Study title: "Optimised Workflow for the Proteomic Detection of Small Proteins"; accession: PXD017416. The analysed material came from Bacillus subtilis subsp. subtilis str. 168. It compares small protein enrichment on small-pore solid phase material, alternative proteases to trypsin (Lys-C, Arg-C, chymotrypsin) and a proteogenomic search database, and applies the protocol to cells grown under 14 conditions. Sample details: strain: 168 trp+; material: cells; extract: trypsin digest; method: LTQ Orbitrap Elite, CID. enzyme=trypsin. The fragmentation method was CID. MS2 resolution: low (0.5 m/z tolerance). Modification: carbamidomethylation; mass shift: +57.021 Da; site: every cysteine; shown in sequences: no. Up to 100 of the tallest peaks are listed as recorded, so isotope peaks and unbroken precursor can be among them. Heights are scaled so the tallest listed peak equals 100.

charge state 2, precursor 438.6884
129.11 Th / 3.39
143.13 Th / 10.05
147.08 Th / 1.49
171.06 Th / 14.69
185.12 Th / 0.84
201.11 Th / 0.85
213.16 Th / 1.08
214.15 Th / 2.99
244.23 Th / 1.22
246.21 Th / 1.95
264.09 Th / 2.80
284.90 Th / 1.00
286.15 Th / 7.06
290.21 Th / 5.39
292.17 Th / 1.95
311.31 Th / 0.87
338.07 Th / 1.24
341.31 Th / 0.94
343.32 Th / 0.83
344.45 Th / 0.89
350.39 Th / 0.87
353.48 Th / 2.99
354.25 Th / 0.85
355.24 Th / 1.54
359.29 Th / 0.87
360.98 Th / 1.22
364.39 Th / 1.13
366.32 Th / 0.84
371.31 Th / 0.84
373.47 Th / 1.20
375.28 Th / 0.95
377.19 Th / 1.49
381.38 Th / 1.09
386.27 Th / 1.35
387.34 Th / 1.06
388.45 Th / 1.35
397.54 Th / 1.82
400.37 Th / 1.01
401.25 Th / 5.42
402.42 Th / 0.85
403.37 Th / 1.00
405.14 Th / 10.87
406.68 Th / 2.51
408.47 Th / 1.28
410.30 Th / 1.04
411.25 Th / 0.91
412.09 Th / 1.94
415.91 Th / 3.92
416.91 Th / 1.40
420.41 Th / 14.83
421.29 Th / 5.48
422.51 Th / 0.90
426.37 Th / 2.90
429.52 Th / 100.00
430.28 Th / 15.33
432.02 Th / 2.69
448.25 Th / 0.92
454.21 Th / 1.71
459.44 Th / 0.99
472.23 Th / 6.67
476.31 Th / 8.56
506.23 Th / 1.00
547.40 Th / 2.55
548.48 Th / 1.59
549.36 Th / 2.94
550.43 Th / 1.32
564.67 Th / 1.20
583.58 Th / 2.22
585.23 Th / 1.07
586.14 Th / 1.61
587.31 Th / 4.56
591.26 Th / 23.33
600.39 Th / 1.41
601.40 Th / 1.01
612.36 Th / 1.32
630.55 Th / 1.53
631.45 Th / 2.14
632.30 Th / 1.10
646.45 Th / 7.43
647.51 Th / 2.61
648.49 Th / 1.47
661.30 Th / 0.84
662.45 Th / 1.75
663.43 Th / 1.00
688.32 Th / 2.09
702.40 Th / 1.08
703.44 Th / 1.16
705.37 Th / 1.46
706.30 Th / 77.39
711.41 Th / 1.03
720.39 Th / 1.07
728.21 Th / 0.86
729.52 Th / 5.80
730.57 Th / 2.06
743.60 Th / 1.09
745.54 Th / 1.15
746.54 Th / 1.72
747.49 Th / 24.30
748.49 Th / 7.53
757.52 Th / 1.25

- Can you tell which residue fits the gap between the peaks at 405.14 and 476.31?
  They sit 71.17 apart, and that matches alanine (A) (residue mass 71.04).

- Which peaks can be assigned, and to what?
  143.13 is a2 | 171.06 is b2 | 286.15 is b3 | 290.21 is y2 | 401.25 is b4 | 402.42 is b4 isotope | 405.14 is y3 | 429.52 is parent-H2O 2+ | 472.23 is b5 | 476.31 is y4 | 587.31 is b6 | 591.26 is y5 | 688.32 is y6-H2O | 706.30 is y6

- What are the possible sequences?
  GLDDADDR
Confidence: confident, 99%